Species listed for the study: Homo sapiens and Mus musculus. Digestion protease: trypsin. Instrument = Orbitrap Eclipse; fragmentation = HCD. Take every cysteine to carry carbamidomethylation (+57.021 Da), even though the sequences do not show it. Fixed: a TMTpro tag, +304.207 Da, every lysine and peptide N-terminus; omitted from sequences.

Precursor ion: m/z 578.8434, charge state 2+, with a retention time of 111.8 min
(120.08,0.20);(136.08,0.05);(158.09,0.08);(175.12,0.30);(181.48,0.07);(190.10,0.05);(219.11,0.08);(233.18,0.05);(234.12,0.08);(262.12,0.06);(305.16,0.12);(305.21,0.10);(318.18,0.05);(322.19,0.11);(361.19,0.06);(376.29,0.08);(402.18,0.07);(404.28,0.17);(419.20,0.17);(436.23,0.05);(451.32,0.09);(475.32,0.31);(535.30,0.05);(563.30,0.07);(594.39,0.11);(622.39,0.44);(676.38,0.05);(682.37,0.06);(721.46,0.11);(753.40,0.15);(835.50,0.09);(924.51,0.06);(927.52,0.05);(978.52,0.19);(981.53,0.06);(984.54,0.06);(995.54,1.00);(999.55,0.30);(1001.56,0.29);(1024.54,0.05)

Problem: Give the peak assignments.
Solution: 175.12 y1 +R; 322.19 y2 +F; 436.23 y3 +N; 535.30 y4 +V; 682.37 y5 +F; 753.40 y6 +A; 404.28 b1 +V; 475.32 b2 +A; 622.39 b3 +F; 721.46 b4 +V; 835.50 b5 +N; 158.09 y1-NH3; 305.16 y2-NH3; 419.20 y3-NH3; 376.29 a1; 594.39 a3; 219.11 int(AF); 234.12 int(NF-CO); 262.12 int(NF); 318.18 int(AFV); 361.19 int(FVN); 120.08 imm. F; 305.21 cleaved tag

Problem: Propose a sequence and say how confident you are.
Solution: VAFVNFR
Estimated probability: 0.99
Competing matches: none in contention

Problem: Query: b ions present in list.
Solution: b1, b2, b3, b4 and b5.

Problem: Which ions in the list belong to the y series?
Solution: y1, y2, y3, y4, y5 and y6.

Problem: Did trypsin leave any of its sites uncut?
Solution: No.